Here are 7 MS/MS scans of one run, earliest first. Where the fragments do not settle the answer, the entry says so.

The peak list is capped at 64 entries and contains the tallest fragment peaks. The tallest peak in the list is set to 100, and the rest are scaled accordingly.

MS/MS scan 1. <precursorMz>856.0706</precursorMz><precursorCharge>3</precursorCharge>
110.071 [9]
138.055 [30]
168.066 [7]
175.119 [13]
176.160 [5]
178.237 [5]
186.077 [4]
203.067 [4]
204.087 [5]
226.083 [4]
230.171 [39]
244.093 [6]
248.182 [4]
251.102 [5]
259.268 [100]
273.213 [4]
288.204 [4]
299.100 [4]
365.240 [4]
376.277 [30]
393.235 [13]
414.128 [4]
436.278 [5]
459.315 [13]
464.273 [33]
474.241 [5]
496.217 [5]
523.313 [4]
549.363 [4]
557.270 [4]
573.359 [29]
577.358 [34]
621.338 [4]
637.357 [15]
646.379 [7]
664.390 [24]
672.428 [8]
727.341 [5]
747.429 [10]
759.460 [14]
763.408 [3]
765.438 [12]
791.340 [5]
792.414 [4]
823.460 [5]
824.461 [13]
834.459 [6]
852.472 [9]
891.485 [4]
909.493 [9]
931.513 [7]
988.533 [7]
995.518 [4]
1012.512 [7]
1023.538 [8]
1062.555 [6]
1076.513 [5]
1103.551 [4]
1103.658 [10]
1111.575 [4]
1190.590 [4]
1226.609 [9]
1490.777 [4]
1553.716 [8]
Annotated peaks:
230.171,cleaved tag
365.240,a1
376.277,y1
393.235,b1
436.278,a2
459.315,y2-CH4SO
464.273,b2
523.313,y2
549.363,a3
573.359,y3-CH4SO
577.358,b3
637.357,y3
646.379,b4-H2O
664.390,b4
672.428,y4-CH4SO
747.429,b5-H2O
759.460,y5-CH4SO
765.438,b5
823.460,y5
834.459,b6-H2O
852.472,b6
891.485,b7-H2O
909.493,b7
931.513,y7-CH4SO
988.533,y8-CH4SO
1023.538,b8
1190.590,y10-CH4SO
Proposed peptides:
#1 (+229.16)-YAISTSGNSDSSN(+0.98)GGDSVNM(+15.99)K(+229.16), probability 85%
PTMs: a TMT 6/10/11-plex tag on the N-terminus, deamidation on N13, oxidation on M20 and a TMT 6/10/11-plex tag on K21 | Theoretical neutral mass: 2565.1906 Da | Error: -0.3 ppm

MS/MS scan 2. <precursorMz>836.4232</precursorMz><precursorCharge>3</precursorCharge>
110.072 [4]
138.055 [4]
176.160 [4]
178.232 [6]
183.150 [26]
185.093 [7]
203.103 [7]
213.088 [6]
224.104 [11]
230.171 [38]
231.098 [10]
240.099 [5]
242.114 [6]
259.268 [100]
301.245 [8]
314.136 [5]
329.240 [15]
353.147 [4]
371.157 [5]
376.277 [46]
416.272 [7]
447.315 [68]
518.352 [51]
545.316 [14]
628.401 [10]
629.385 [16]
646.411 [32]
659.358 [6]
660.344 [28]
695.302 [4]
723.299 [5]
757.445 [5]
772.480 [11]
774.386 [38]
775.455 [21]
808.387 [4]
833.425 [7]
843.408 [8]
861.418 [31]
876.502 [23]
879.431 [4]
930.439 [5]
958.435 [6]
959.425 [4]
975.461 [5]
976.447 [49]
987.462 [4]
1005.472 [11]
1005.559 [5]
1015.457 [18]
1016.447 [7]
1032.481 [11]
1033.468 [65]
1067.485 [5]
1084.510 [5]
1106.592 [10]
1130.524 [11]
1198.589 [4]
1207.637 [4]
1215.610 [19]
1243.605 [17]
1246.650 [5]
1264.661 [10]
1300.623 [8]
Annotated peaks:
185.093,internal TT-H2O
203.103,internal TT
213.088,internal TE-H2O
230.171,cleaved tag
231.098,internal TE
301.245,a1
329.240,b1
376.277,y1
416.272,b2
447.315,y2
518.352,y3
545.316,b3
628.401,y4-H2O
629.385,y4-NH3
646.411,y4
660.344,b4
757.445,y5-H2O
774.386,b5
775.455,y5
833.425,a6
843.408,b6-H2O
861.418,b6
876.502,y6
958.435,b7-H2O
959.425,b7-NH3
976.447,b7
1005.472,a8
1015.457,b8-H2O
1016.447,b8-NH3
1033.468,b8
1106.592,y8
1130.524,b9
1207.637,y9
1215.610,a10
1243.605,b10
1246.650,y10-H2O
1264.661,y10
1300.623,b11
Proposed peptides:
#1 (+229.16)-VSEN(+0.98)NSN(+0.98)GPIGTTETEQAAK(+229.16), probability 60%
#2 (+229.16)-VSENN(+0.98)SN(+0.98)GPIGTTETEQAAK(+229.16), probability 35%

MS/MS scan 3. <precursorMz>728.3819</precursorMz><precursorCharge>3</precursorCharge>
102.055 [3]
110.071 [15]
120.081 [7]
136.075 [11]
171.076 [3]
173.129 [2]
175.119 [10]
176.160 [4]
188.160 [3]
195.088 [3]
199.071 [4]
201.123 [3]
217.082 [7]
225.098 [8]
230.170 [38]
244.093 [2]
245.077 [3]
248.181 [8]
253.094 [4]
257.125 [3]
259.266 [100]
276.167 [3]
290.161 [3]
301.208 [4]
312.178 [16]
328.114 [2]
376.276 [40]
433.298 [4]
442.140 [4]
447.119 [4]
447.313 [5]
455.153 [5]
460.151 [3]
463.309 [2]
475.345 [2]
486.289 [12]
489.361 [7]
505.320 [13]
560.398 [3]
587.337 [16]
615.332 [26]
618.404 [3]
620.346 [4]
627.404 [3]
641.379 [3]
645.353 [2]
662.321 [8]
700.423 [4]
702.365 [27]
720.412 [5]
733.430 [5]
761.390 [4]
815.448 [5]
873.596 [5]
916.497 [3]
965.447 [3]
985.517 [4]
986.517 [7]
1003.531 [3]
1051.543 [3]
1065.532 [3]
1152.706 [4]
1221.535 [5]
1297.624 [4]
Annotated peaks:
102.055,immonium E
230.170,cleaved tag
376.276,y1
486.289,b3
505.320,y2
587.337,b4
702.365,b5
720.412,y4
815.448,b6
916.497,b7
985.517,b8-H2O
986.517,b8-H2O iso1
1003.531,b8
1065.532,y7
Proposed peptides:
#1 (+229.16)-GAQTDLTSLTDESQEK(+229.16) as its M+2 isotope, probability 99%
PTMs: a TMT 6/10/11-plex tag on the N-terminus and a TMT 6/10/11-plex tag on K16 | Theoretical neutral mass: 2180.1214 Da

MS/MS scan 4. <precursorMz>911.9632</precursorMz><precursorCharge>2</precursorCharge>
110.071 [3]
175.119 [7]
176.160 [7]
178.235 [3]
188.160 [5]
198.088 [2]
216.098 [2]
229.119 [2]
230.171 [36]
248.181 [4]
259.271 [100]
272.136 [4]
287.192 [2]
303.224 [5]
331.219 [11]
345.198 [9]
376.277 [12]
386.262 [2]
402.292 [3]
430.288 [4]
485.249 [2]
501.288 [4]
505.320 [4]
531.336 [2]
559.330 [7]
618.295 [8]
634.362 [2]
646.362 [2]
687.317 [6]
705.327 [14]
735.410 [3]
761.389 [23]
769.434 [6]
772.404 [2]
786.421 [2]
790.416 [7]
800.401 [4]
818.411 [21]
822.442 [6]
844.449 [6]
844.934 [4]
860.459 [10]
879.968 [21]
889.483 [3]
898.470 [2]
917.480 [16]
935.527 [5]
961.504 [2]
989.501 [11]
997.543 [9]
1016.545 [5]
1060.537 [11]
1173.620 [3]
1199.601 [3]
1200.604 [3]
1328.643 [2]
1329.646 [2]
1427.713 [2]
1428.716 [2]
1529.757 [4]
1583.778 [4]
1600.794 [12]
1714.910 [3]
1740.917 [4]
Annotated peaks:
175.119,y1
230.171,cleaved tag
272.136,y2-NH3
303.224,a1
331.219,b1
402.292,a2
430.288,b2
485.249,y4-NH3
531.336,a3
559.330,b3
646.362,b4
761.389,b5
769.434,y7-CH4SO
860.459,b6
961.504,a7
989.501,b7
997.543,y9-CH4SO
1060.537,b8
1173.620,b9
1199.601,y11-CH4SO
1200.604,y11-CH4SO iso1
1328.643,y12-CH4SO
1329.646,y12-CH4SO iso1
1427.713,y13-CH4SO
1428.716,y13-CH4SO iso1
Proposed peptides:
#1 (+229.16)-TVESDVEALM(+15.99)NVNR as its M+1 isotope, probability 99%
PTMs: a TMT 6/10/11-plex tag on the N-terminus and oxidation on M10 | Theoretical neutral mass: 1820.9141 Da

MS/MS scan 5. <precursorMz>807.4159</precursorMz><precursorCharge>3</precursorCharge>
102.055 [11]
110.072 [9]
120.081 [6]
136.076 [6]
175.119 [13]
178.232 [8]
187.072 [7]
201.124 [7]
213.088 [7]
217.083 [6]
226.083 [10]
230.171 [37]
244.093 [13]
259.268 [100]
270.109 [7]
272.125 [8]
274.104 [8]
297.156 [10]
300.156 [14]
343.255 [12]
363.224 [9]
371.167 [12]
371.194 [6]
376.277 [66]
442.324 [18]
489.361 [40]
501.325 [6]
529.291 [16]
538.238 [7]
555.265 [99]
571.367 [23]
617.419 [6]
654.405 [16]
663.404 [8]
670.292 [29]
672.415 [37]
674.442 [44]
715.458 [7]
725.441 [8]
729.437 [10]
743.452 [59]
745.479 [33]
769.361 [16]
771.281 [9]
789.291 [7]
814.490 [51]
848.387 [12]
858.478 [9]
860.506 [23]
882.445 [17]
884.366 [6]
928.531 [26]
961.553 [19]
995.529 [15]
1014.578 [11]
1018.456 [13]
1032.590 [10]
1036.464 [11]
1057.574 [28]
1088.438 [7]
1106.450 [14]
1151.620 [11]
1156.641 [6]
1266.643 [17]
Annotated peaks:
102.055,immonium E
230.171,cleaved tag
274.104,b3
376.277,y1
489.361,y2
617.419,y3
674.442,y4
745.479,y5
789.291,b8-H2O
1014.578,y8-NH3
1088.438,b11-H2O
1106.450,b11
Proposed peptides:
#1 SGETEDSTIADIAVATNAGQIK(+229.16), probability 90%
PTMs: a TMT 6/10/11-plex tag on K22 | Theoretical neutral mass: 2419.2281 Da | Error: -0.9 ppm

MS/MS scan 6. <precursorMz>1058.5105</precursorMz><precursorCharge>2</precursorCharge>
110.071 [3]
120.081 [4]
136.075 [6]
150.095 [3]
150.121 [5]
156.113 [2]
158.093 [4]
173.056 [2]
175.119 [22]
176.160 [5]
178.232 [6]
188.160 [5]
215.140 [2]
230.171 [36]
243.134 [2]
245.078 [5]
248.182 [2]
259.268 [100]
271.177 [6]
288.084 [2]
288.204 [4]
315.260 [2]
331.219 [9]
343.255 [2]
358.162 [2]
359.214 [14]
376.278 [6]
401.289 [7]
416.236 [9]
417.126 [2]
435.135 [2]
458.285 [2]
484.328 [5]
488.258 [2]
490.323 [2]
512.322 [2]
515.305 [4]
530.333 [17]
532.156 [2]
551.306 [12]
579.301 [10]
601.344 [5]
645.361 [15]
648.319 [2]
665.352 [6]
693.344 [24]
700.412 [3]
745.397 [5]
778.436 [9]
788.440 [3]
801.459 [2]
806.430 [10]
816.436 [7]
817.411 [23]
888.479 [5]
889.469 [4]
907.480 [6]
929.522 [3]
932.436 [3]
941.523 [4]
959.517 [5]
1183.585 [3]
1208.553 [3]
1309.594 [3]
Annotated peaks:
120.081,immonium F
136.075,immonium Y
158.093,y1-NH3
173.056,internal DG
175.119,y1
215.140,internal IT
230.171,cleaved tag
243.134,internal EI
245.078,internal ED
271.177,y2-NH3
288.084,internal DGD
288.204,y2
331.219,a1
358.162,internal DEI
359.214,b1
401.289,y3
416.236,b2
417.126,internal EDGD
512.322,y4-H2O
530.333,y4
551.306,a3
579.301,b3
645.361,y5
665.352,a4
693.344,b4
778.436,a5
806.430,b5
817.411,y7
889.469,b6-H2O
907.480,b6
932.436,y8
1183.585,b8
1208.553,y10
1309.594,y11
Proposed peptides:
#1 (+229.16)-EGYNITFEDGDDEILR as its M+1 isotope, probability 99%
PTMs: a TMT 6/10/11-plex tag on the N-terminus | Theoretical neutral mass: 2114.0007 Da

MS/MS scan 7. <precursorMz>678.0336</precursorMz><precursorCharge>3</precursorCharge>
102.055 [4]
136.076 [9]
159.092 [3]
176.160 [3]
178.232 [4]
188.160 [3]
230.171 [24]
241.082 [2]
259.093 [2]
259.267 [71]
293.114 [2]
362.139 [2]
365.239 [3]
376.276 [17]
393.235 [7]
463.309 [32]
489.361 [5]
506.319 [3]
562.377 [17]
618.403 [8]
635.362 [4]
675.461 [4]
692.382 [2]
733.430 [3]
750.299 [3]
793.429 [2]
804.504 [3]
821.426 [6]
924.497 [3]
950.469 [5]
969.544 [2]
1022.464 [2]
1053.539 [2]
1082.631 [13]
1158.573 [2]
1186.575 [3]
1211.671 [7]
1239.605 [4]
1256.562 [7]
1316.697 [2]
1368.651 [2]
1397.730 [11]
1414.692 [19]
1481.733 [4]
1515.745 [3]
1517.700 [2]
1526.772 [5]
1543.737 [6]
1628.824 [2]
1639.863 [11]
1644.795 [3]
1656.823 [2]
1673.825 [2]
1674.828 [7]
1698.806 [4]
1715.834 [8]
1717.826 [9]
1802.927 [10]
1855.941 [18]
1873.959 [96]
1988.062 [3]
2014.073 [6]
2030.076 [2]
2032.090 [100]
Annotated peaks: nothing assigned
Proposed peptides: none found

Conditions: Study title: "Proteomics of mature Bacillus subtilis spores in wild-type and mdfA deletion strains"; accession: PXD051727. Organism of origin: Bacillus subtilis PY79. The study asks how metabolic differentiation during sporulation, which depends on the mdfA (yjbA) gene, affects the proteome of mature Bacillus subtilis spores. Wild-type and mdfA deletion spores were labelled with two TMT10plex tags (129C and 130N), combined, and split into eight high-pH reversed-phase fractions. The sample: strain: PY79; material: mature spores; extract: high pH reversed-phase peptide fraction; fraction: 1. Peptides were produced with trypsin as the protease. Acquisition was done on Orbitrap Fusion.